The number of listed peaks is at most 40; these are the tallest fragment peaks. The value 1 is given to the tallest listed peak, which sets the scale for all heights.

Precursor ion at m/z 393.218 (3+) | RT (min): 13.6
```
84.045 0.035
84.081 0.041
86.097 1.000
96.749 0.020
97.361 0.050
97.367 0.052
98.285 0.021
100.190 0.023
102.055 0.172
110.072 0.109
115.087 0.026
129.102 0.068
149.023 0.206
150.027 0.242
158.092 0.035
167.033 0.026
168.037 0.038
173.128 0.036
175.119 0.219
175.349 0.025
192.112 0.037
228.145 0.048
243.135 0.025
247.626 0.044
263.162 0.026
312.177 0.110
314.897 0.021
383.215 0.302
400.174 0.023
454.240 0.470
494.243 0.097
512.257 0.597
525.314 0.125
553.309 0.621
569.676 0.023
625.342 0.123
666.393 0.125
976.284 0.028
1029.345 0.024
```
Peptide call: ARPEVIEAHR (near certain)
Modifications: none | Formula: C50H84N18O15 | Matched intensity: 81% | Cleavages seen: 7 of 9 | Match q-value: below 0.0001 | Source protein: Transcriptional regulator, AsnC family (Pden_0653, A1AZS1) | Species: Paracoccus denitrificans | Neutral mass: 1176.632 Da
Peak labels: 175.12 [y1 +R], 312.18 [y2 +H], 383.22 [y3 +A], 192.11 [y3²⁺], 512.26 [y4 +E], 625.34 [y5 +I], 228.15 [b2 +AR], 454.24 [b4 +PE], 553.31 [b5 +V], 666.39 [b6 +I], 158.09 [y1-NH3], 494.24 [y4-H2O], 247.63 [y4-H2O²⁺], 525.31 [a5], 243.14 [internal-IE], 84.05 [Imm-E-H2O], 86.10 [Imm-L/I], 102.06 [Imm-E], 110.07 [Imm-H]

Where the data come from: Sample species: Paracoccus denitrificans SD1. Digestion enzyme: trypsin. These are HCD spectra acquired on Orbitrap Exploris 480.